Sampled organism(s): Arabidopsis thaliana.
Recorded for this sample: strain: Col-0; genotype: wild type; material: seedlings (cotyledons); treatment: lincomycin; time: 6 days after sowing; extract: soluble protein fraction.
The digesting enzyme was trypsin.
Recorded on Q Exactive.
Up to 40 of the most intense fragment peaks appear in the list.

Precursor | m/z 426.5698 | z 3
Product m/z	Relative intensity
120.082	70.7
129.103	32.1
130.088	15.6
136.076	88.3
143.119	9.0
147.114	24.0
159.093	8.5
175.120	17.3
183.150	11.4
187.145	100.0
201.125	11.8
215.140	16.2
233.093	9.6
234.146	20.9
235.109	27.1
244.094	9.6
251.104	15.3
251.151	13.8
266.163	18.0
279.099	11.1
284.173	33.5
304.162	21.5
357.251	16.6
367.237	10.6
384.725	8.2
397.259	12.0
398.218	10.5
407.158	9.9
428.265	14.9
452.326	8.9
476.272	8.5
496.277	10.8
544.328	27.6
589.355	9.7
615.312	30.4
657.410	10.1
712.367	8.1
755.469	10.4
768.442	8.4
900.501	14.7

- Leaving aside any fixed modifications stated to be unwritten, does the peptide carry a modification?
  The answer is no.

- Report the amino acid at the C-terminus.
  Lysine [K].

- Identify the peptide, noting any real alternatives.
    TLYDQIFIHK - firm, 99%

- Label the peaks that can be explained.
  147.114  y(1)
284.173  y(2)
397.259  y(3)
544.328  y(4)
657.410  y(5)
900.501  y(7)
215.140  b(2)
129.103  y(1)-H2O
130.088  y(1)-NH3
266.163  y(2)-H2O
768.442  y(6)-NH3
384.725  y(6)-NH3++
187.145  a(2)
244.094  internal DQ
251.104  internal YD-CO
251.151  internal IH
279.099  internal YD
407.158  internal YDQ
120.082  immonium F
136.076  immonium Y

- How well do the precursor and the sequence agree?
  m/z (calc) = 426.5678; error = +4.7 ppm.

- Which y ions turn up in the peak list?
  y1, y2, y3, y4, y5 and y7.